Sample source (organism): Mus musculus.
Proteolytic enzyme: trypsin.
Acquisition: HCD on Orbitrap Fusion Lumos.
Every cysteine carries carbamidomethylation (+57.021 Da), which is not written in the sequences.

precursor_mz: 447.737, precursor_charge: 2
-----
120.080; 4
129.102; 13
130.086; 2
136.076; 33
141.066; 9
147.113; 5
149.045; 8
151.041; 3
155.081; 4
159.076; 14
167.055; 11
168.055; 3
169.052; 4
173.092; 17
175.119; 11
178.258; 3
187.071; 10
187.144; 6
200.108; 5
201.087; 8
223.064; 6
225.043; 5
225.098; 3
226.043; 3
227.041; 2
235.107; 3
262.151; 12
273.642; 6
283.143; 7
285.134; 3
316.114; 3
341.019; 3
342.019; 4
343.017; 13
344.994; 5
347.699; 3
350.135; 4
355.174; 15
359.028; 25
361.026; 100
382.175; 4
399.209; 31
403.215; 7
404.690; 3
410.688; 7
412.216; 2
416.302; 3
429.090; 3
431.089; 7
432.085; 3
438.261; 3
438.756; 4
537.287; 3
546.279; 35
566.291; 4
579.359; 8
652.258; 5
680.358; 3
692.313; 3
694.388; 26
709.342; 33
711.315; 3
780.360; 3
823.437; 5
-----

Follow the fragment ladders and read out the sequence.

The 2+ precursor at m/z 447.737 corresponds to a neutral mass of 893.459 Da.

y ions, from the C-terminus, starting at water plus a proton (19.018):
y1 147.113: +128.095 = K
y3 416.302: +269.189 = possibly L/I + R
y4 579.359: +163.057 = Y
y5 694.388: +115.029 = D
y6 823.437: +129.049 = E
End of the y ladder to MH+: 71.03 = A

In the b series, reading runs from the N-terminus and begins at a proton (1.007):
b2 201.087: +200.080 = possibly A + E
b3 316.114: +115.027 = D

Reading, N- to C-terminus: AEDY{269.189}K (unresolved stretches are given as masses).

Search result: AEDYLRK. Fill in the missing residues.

The gap of 269.189 is LR, calculated 269.185.
Calculated mass 893.461 Da; observed 893.459 Da.

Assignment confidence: high, 99%
Peak assignments: 147.113 = y1 | 416.302 = y3 | 579.359 = y4 | 694.388 = y5 | 347.699 = y5^2+ | 823.437 = y6 | 412.216 = y6^2+ | 201.087 = b2 | 316.114 = b3 | 129.102 = y1-18 | 130.086 = y1-17 | 403.215 = y6-18^2+ | 173.092 = a2 | 136.076 = Y immonium
Probably mixed in: GEYFHSR (2+, m/z 448.21): 175.119 = y1 | 187.071 = b2 | 262.151 = y2 | 350.135 = b3 | 399.209 = y3 | 546.279 = y4 | 709.342 = y5